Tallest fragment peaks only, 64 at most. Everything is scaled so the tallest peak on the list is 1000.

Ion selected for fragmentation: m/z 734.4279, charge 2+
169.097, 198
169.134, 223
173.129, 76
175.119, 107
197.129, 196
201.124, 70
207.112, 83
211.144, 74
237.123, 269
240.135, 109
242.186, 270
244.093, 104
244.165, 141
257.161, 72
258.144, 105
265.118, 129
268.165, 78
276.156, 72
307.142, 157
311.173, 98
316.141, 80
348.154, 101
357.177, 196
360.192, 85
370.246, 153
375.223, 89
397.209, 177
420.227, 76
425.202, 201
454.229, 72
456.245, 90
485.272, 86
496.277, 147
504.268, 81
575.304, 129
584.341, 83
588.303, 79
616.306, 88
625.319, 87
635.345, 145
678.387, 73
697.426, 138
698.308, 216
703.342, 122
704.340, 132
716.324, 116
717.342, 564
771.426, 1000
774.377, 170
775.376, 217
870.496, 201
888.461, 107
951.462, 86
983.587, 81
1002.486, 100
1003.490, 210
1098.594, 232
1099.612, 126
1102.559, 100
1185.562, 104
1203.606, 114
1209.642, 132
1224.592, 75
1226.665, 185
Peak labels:
242.186 → b2
258.144 → y2-H2O
268.165 → internal-PVA
276.156 → y2
357.177 → internal-QDL
370.246 → b3
375.223 → y3
397.209 → internal-PVAE
456.245 → internal-QDLV
485.272 → b4
496.277 → internal-PVAEV
504.268 → y4
575.304 → y5
625.319 → internal-PVAEVE
697.426 → b6
771.426 → y7
870.496 → y8
983.587 → y9
1209.642 → y11-NH3
1226.665 → y11
Top hit: LKQDLVPVAEVEK [0.99]
Formula: C66H114N16O21
Intensity explained: 37%
Backbone bonds with an ion: 9 of 12
Measured neutral mass: 1466.841 Da
Residues whose order the peaks leave open: L1-K2, P7-V8, E12-K13
Looks chimeric with: TYTVDIASPSGEAR [z=2] - y1 175.119, b2 265.118, y6 616.306, y7 703.342, y8 774.377, y10 1002.486

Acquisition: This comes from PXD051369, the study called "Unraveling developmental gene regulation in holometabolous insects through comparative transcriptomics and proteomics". Organism(s): Bombyx mori. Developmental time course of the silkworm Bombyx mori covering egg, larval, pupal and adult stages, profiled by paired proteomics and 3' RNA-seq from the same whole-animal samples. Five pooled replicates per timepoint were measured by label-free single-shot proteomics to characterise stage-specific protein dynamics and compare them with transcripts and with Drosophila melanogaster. Recorded for this sample: material: whole animal; time: egg, freshly laid (white); stage: egg. Protein cleavage by trypsin. Recorded with HCD fragmentation (instrument: Orbitrap Exploris 480).